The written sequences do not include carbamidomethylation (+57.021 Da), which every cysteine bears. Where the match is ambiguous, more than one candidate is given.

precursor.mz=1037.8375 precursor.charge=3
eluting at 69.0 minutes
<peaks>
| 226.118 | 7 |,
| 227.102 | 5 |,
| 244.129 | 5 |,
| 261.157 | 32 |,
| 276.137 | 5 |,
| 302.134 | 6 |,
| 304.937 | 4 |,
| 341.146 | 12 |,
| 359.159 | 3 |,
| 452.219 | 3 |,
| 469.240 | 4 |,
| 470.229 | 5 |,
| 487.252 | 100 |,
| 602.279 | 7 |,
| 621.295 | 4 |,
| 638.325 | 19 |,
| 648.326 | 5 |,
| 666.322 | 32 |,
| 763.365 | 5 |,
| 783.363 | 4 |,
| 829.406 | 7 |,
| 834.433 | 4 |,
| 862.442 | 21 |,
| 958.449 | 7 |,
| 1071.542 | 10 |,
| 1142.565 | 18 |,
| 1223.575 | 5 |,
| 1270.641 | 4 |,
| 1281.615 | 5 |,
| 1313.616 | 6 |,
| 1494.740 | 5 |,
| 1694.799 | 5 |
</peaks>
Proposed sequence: VDSINHPVPTFGTEAEM(+15.99)KALENIDPENK
Confidence in the match: 99%
Formula: C134H211N35O48S
Precursor error: +1.3 ppm
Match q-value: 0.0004
Explained peaks:
261.16,y2
487.25,y4
244.13,y4^2
602.28,y5
829.41,y7
958.45,y8
1071.54,y9
1142.57,y10
302.13,b3
666.32,b6
763.37,b7
862.44,b8
1494.74,b14
1694.80,b16
469.24,y4-H2O
470.23,y4-NH3
638.33,a6
227.10,internal PE
276.14,internal M(+15.99)K
341.15,internal PEN
359.16,internal GTEA

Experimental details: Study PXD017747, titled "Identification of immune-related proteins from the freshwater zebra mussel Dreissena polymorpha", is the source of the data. The sample was taken from Dreissena polymorpha. Proteins were proteolysed with trypsin. Instrument of acquisition: Q Exactive HF.